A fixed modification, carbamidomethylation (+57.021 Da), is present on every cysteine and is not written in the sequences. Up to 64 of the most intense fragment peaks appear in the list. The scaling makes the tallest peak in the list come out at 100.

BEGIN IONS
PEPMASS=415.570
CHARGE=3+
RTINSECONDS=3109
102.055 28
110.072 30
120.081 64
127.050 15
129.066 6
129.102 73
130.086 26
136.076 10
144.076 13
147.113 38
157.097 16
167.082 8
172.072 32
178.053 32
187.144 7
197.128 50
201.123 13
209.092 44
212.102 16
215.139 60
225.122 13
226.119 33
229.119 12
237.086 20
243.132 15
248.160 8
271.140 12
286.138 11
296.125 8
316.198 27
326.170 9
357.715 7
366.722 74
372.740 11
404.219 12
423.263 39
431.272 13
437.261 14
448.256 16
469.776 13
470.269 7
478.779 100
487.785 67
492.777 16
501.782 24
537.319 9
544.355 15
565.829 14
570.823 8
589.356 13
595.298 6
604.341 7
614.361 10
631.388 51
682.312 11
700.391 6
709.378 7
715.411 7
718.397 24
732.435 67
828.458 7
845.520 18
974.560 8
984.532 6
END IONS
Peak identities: 102.06 Imm-E; 129.10 y1-18; 130.09 y1-17; 144.08 a2; 147.11 y1; 157.10 int. GV; 172.07 b2; 187.14 int. LT-28; 197.13 int. LT-18; 201.12 int. SL; 215.14 int. LT; 225.12 int. EL-18; 229.12 int. VE; 243.13 int. EL; 271.14 b3; 286.14 int. GVE; 316.20 y5^2; 357.72 y6-18^2; 366.72 y6^2; 423.26 y7^2; 431.27 y3; 478.78 y8-18^2; 487.79 y8^2; 537.32 y9^2; 544.36 y4; 565.83 y10^2; 614.36 y5-17; 631.39 y5; 715.41 y6-17; 732.44 y6; 845.52 y7; 974.56 y8
Ranked matches:
1. NGVELTSLRQK 99%
PTMs: none
Chemical formula: C52H93N17O18
Explained intensity: 65%
From protein: GRIP1-associated protein 1 (GRIPAP1, Q4V328)
Neutral mass: 1243.688 Da

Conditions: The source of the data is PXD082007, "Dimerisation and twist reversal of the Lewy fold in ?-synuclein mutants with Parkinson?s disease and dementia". The analysed material came from Homo sapiens. Sample details: material: brain; extract: sarkosyl-insoluble fraction; method: label-free LC-MS/MS, Q Exactive Plus. The digesting enzyme was trypsin. These are HCD spectra.